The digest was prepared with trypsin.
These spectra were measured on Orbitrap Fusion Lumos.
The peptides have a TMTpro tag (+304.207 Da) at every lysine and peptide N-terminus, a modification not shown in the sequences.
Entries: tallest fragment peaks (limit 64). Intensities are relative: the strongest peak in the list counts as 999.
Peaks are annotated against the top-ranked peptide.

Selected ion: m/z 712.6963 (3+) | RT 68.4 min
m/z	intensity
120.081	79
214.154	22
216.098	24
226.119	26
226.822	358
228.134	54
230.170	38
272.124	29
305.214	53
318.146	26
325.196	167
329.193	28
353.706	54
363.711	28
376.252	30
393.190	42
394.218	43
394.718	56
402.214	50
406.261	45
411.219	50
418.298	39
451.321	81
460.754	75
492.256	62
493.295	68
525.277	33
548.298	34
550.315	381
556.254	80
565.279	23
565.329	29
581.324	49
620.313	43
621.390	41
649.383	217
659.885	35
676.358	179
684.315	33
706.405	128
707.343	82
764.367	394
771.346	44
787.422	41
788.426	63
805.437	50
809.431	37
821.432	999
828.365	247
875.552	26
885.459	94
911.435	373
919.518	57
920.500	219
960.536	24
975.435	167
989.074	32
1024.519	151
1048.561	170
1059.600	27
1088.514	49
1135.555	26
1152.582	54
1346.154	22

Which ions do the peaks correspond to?
imm(F) at 120.08 | internal SQ at 216.10 | internal VQ at 228.13 | internal VGD at 272.12 | intact tag at 305.21 | y3-CH4SO at 329.19 | y3 at 393.19 | b1 at 406.26 | y4-CH4SO at 492.26 | b2 at 493.30 | b3 at 550.32 | y4 at 556.25 | y5-CH4SO at 620.31 | a4 at 621.39 | b4 at 649.38 | y5 at 684.32 | b5 at 706.41 | y6-CH4SO at 707.34 | y7-CH4SO at 764.37 | y6 at 771.35 | b6 at 821.43 | y7 at 828.37 | y8-CH4SO at 911.44 | b7 at 920.50 | y8 at 975.44 | y9-CH4SO at 1024.52 | b8 at 1048.56 | y9 at 1088.51 | y10-CH4SO at 1152.58

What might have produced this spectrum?
TSGVGDVQLFGSQYAM[+15.9949]R (prob. 0.99)

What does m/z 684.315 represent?
m/z: 684.315 | Ion: y5 | Description: the last 5 residues (QYAMR), charge 1+

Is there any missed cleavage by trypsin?
No site was missed.

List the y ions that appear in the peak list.
y3, y4, y5, y6, y7, y8 and y9.